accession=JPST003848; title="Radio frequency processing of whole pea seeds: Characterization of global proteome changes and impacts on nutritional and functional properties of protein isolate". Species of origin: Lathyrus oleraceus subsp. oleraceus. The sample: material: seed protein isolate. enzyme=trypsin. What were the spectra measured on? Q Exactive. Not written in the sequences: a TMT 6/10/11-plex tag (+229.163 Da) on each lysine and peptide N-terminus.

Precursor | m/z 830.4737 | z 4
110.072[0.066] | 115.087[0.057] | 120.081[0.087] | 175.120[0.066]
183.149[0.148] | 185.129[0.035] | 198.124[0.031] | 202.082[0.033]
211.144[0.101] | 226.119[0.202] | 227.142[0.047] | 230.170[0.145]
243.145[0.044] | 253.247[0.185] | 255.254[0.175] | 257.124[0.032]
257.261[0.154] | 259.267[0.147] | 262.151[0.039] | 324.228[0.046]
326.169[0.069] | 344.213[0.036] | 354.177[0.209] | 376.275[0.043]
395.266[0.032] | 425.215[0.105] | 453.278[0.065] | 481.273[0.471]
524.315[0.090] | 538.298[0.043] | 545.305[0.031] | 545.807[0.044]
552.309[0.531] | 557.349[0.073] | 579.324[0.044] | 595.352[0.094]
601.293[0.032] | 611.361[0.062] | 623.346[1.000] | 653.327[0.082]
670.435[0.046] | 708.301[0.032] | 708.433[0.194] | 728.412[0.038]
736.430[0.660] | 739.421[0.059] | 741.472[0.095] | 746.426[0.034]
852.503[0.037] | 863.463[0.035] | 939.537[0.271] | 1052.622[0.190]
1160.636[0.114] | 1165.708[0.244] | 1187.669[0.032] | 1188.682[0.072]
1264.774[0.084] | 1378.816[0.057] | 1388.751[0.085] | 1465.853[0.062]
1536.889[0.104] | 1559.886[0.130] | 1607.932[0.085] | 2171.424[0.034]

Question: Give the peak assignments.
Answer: 175.12 y1, 262.15 y2, 611.36 y5, 739.42 y6, 852.50 y7, 939.54 y8, 1052.62 y9, 1165.71 y10, 1264.77 y11, 1378.82 y12, 1465.85 y13, 1536.89 y14, 1607.93 y15, 344.21 b2, 481.27 b3, 552.31 b4, 623.35 b5, 736.43 b6, 545.31 b9^2+, 1160.64 b10, 1388.75 b12, 453.28 a3, 524.32 a4, 595.35 a5, 708.43 a6, 183.15 int(IP-28), 185.13 int(AI), 198.12 int(PQ-28), 202.08 int(SN), 211.14 int(IP), 226.12 int(PQ), 257.12 int(QQ), 324.23 int(PIL), 326.17 int(IDP), 354.18 int(PQQ), 395.27 int(PILA), 425.22 int(PQQA), 538.30 int(PQQAI), 653.33 int(PQQAID), 110.07 imm(H), 230.17 intact tag

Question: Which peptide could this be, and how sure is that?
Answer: GGHAAIPQQAIDPILAASNVIISLQHLVSR, probability 99%

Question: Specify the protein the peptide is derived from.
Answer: IAA-amino acid hydrolase ILR1-like 1 (KIW84_045959, A0A9D5ASI2, Pisum sativum), residues 229 to 258 (other genes whose proteins hold it: 1).